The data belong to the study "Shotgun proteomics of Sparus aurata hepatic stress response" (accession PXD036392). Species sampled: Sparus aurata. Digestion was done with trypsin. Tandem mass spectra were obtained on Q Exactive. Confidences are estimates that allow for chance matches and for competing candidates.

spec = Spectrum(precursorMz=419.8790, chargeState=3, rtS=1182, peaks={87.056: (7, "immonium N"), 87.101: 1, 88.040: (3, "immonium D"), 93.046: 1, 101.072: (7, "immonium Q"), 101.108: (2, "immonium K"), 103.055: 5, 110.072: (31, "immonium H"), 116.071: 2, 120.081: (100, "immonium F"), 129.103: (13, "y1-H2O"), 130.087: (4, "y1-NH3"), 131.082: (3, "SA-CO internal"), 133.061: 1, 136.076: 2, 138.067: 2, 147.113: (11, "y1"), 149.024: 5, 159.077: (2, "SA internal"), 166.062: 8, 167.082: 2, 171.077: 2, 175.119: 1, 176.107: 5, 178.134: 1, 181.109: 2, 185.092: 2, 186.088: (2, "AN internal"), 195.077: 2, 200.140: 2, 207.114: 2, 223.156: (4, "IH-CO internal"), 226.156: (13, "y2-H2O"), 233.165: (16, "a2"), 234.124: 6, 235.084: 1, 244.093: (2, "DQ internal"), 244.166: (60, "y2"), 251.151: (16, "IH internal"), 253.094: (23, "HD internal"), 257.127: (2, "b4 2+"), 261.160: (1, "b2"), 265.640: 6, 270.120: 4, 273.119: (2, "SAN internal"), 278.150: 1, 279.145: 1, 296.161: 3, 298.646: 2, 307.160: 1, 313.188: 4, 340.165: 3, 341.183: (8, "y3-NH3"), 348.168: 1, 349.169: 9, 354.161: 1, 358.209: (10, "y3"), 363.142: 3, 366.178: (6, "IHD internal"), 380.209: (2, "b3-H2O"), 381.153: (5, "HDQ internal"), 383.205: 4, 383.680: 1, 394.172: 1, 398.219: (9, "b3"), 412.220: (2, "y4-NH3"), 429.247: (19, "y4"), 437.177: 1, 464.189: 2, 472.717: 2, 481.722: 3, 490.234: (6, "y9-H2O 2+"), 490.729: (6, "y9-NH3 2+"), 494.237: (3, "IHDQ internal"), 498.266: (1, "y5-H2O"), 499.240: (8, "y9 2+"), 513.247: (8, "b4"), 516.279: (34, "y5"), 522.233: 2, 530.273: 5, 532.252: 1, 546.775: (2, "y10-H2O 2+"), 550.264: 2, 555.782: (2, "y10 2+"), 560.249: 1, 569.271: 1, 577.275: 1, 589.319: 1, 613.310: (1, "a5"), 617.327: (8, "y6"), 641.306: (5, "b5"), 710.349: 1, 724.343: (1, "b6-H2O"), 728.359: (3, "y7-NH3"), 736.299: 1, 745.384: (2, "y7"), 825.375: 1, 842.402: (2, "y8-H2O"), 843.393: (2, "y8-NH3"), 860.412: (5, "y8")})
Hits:
1. FIHDQTSANPK, 99%
Modified residues: none
Elemental formula: C55H84N16O18
Protein: Solute carrier family 25 member 1 (SLC25A1, A0A671TWE9)
Protein positions: 158-168
Organism: Sparus aurata